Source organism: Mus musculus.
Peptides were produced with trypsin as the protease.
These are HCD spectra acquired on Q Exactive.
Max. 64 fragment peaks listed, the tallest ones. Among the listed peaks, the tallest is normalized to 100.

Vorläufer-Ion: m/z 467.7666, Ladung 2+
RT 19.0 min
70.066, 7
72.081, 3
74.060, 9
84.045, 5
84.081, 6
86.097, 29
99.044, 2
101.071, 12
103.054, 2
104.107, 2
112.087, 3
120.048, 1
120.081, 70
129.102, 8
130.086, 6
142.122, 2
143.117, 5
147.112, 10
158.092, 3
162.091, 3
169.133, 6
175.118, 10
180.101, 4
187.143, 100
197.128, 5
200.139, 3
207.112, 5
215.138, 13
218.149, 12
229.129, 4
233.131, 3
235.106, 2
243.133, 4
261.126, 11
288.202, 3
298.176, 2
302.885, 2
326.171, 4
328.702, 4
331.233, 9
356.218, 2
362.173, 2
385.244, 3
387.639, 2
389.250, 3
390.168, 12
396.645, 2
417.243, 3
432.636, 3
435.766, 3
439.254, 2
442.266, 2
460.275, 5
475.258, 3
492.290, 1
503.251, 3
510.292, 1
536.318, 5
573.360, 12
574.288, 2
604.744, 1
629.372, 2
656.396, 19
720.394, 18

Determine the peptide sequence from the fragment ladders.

Taking the precursor at m/z 467.7666 with its charge of 2+, we get a neutral mass of 933.519 Da.

y series from the C-terminal end, starting value H2O + H+ (19.018):
y1 147.112: +128.094 = K
y2 218.149: +71.037 = A
y3 331.233: +113.084 = L/I
y4 460.275: +129.042 = a mass that would fit E
y5 573.360: +113.085 = L/I
y6 720.394: +147.034 = M(+15.99)
Difference between MH+ and the last y ion: 214.13 = maybe L/I + T; order not shown

b-ion ladder, read starting at the N-terminus, from a single proton (1.007):
b2 215.138: +214.131 = maybe L/I + T; order not shown
b3 362.173: +147.035 = M(+15.99)
b4 475.258: +113.085 = L/I

These steps get as far as [gap 214.131]M(ox)L[gap 129.042]LAK, leaving the gaps open. Leu and Ile weigh the same, so both are written L.

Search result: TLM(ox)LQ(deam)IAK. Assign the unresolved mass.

TL weighs 214.132, for the gap of 214.131.
Q(deam) weighs 129.043, for the gap of 129.042.
Peptide mass: 933.521 Da (calculated).

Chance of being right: 99%
Annotation:
y_1	147.11
y_2	218.15
y_3	331.23
y_4	460.28
y_5	573.36
y_6	720.39
y_7^2	417.24
b_2	215.14
b_3	362.17
b_4	475.26
y_1-H2O	129.10
y_1-NH3	130.09
y_2-H2O	200.14
y_4-H2O	442.27
y_6-CH4SO	656.40
y_7-CH4SO^2	385.24
b_2-H2O	197.13
b_3-CH4SO	298.18
a_1	74.06
a_2	187.14
precursor-CH4SO^2	435.77
LM(ox)-CO internal	233.13
LQ(deam) internal	243.13
LM(ox) internal	261.13
LQ(deam)I internal	356.22
M(ox)LQ(deam) internal	390.17
LM(ox)LQ(deam) internal	503.25
K-NH3 immonium	84.08
L/I immonium	86.10